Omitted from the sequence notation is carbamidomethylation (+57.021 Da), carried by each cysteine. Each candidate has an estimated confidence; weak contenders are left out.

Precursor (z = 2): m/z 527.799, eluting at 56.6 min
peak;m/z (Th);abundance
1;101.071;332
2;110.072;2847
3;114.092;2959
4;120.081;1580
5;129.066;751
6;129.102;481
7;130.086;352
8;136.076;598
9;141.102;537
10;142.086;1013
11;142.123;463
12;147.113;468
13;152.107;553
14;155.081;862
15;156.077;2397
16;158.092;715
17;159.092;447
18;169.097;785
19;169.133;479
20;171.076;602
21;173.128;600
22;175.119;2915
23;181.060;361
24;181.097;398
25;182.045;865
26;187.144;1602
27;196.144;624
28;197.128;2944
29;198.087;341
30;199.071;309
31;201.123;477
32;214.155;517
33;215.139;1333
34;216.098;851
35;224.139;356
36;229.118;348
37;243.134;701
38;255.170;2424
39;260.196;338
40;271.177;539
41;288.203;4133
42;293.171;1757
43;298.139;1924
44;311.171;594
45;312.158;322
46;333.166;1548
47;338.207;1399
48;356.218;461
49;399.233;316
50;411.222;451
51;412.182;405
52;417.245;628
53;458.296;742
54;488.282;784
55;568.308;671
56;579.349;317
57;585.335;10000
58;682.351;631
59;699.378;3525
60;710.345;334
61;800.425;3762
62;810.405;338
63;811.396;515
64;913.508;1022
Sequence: [+42.0106]-VLTNPAEIR, probability 0.99
Modifications: acetylation on the N-terminus; Molecular formula: C46H79N13O15; Theoretical neutral mass: 1053.5819 Da; Intensity explained: 69%; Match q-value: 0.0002; Organism: Synechococcus elongatus; Residues the ladder does not order: none
Interpreted peaks: 175.119 y1, 288.203 y2, 417.245 y3, 488.282 y4, 585.335 y5, 293.171 y5++, 699.378 y6, 800.425 y7, 913.508 y8, 142.086 b1, 255.170 b2, 356.218 b3, 158.092 y1-NH3, 271.177 y2-NH3, 399.233 y3-H2O, 568.308 y5-NH3, 682.351 y6-NH3, 338.207 b3-H2O, 114.092 a1, 141.102 internal PA-CO, 169.097 internal PA, 187.144 internal LT-CO, 197.128 internal LT-H2O, 198.087 internal TN-H2O, 215.139 internal LT, 216.098 internal TN, 243.134 internal EI, 298.139 internal PAE, 411.222 internal PAEI, 412.182 internal NPAE

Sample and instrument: Material from Synechococcus elongatus PCC 7942 = FACHB-805 was analysed. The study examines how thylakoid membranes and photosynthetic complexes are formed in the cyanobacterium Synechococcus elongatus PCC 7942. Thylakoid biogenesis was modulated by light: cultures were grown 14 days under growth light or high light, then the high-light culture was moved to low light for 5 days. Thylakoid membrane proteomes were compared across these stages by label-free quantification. Recorded for this sample: strain: PCC 7942; material: isolated thylakoid membranes; genotype: wild type; medium: BG11; treatment: growth light (40 µmol photons m-2 s-1); time: 14 days. Enzyme used for proteolysis: trypsin. Run on Q Exactive.